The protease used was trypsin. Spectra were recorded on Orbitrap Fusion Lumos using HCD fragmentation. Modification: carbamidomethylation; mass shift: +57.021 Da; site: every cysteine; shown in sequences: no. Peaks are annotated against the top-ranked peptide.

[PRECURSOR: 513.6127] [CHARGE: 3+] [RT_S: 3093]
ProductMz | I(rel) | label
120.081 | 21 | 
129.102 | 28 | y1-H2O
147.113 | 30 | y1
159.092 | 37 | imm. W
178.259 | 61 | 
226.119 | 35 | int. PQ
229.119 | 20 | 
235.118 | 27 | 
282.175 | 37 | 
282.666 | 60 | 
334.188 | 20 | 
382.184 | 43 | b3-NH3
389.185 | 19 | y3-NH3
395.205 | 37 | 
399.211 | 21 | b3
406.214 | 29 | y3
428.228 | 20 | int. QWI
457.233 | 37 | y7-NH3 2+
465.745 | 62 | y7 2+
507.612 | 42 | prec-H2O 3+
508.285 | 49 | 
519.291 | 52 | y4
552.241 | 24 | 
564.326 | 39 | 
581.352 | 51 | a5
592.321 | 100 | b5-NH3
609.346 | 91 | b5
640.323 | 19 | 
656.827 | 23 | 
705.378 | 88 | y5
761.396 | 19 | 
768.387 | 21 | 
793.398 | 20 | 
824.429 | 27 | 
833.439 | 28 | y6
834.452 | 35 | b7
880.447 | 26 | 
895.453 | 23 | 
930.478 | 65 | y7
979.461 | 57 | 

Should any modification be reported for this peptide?
The answer is no.

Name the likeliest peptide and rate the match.
QNRPIPQWIQMK, probability 0.99

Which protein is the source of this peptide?
Large ribosomal subunit protein eL39-like (Rpl39l, Q9CQD0), residues 19 to 30.

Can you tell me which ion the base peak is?
The peak at m/z 592.321 is assigned to b5-NH3, which represents the first 5 residues (QNRPI), charge 1+ after loss of ammonia.

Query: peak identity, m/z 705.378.
The peak at m/z 705.378 is the ion y5, which here means the last 5 residues (WIQMK), charge 1+.

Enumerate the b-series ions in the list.
b3, b5 and b7.